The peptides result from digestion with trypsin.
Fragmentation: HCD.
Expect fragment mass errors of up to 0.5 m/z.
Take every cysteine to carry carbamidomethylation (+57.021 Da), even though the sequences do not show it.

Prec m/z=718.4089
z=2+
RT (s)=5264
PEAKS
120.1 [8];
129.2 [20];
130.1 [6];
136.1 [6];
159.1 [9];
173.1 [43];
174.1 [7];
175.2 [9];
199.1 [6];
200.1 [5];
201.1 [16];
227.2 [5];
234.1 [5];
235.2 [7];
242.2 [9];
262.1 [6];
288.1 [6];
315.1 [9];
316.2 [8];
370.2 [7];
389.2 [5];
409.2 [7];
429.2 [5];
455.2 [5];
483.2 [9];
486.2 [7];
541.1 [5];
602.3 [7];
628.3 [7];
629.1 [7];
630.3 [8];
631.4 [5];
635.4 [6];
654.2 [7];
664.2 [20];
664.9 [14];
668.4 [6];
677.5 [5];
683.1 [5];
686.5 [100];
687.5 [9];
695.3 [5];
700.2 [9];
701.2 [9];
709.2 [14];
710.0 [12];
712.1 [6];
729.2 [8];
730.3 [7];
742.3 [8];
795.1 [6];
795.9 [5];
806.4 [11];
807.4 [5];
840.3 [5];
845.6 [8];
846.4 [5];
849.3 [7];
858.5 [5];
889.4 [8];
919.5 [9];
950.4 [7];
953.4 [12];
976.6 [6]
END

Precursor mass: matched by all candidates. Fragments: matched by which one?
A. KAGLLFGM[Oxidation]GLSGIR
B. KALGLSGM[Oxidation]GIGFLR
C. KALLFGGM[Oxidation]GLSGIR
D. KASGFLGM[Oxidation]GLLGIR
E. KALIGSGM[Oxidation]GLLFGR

Best fit: A

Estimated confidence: 99%
Interpreted peaks: 120.1 -> imm. F; 175.2 -> y1; 288.1 -> y2; 370.2 -> b4; 455.2 -> a5; 483.2 -> b5; 630.3 -> b6; 709.2 -> prec-H2O^2; 806.4 -> y8; 807.4 -> y8 iso1; 953.4 -> y9